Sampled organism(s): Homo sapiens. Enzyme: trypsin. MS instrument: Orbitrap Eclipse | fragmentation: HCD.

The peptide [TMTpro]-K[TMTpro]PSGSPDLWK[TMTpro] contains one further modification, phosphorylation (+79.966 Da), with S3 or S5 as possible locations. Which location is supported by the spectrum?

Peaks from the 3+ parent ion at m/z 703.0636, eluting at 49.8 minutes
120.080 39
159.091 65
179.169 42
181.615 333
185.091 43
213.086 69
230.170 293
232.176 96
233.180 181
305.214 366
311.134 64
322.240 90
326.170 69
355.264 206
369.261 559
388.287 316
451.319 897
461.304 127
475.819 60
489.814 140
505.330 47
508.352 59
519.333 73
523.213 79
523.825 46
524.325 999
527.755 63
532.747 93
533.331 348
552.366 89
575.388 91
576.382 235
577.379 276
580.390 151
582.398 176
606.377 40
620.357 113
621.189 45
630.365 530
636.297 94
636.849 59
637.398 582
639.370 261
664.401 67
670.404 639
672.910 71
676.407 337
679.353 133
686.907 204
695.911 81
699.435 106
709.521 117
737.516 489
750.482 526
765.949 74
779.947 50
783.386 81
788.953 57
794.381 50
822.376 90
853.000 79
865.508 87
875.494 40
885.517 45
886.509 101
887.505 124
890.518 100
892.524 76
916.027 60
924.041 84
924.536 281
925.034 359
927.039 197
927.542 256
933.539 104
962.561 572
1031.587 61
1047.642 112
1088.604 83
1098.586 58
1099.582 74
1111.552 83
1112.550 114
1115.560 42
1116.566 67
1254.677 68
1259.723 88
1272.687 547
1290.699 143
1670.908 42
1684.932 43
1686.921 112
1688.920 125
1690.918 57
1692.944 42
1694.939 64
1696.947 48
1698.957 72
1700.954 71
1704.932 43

A modification at S5 accounts for b3^2 at 461.304 and b4^2 at 489.814, whereas one at S3 does not. The peptide is [TMTpro]-K[TMTpro]PSGS[Phospho]PDLWK[TMTpro], with the modification on S5.

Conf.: 0.99
Identified fragments:
b5-H3PO4^2	524.33
y1	451.32
prec-H3PO4^3	670.40
y2	637.40
y5	962.56
b1^2	369.26
y9-H3PO4	1272.69
b7-H3PO4^2	630.37
y3	750.48
b1	737.52
cleaved tag	305.21
b8-H3PO4^2	686.91
b4^2	489.81
b7^2	679.35
b3^2	461.30
a1	709.52
y6-H2O 13C	1112.55
b5-H3PO4	1047.64
b7-H3PO4	1259.72
y4	865.51
y6-H2O	1111.55
y7-H3PO4	1088.60
internal-PDL	326.17
internal-PD	213.09
imm(W)	159.09
y6-H3PO4	1031.59
y9-H3PO4^2	636.85
b9-H3PO4^2	779.95
internal-PSGS[Phospho]PD	621.19
internal-PS	185.09